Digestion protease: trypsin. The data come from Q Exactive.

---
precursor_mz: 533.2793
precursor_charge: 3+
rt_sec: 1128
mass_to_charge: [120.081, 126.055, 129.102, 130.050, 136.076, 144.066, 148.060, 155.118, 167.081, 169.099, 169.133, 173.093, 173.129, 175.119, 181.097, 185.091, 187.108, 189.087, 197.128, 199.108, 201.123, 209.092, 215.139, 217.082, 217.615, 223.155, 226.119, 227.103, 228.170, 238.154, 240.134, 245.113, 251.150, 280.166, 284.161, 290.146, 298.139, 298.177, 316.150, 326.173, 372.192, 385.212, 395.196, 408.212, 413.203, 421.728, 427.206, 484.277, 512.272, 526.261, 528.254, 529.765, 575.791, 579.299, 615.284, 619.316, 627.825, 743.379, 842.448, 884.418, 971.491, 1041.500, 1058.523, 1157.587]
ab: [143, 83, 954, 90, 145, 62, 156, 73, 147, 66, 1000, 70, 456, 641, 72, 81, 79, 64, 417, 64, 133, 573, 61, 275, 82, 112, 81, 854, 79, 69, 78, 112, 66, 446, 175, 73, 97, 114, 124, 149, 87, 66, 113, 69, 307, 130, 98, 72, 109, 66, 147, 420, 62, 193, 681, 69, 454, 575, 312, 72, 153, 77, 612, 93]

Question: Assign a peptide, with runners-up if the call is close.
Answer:
1. [Acetyl]-TTVPVSEVKSTHDR [99%]

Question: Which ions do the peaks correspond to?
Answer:
  144.066 b1
  169.099 internal VS-18
  169.133 internal VP-28
  173.129 internal TV-28
  175.119 y1
  187.108 internal VS
  189.087 internal ST
  197.128 internal VP
  201.123 internal TV
  217.082 internal SE
  227.103 b2-18
  228.170 internal VK
  245.113 b2
  280.166 internal TVP-18
  284.161 internal PVS
  290.146 y2
  298.139 internal VSE-18
  298.177 internal TVP
  316.150 internal VSE
  326.173 b3-18
  372.192 y6^2
  413.203 internal PVSE
  421.728 y7^2
  427.206 y3
  512.272 internal PVSEV
  528.254 y4
  529.765 y9^2
  579.299 y10^2
  615.284 y5
  619.316 y11-17^2
  627.825 y11^2
  743.379 y6
  842.448 y7
  971.491 y8
  1041.500 y9-17
  1058.523 y9
  1157.587 y10

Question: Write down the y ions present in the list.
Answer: y1, y2, y3, y4, y5, y6, y7, y8, y9, y10 and y11.

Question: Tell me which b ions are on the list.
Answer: b1 and b2.

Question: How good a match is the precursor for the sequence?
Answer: The deviation from the calculated m/z of 533.2775 is +3.3 ppm.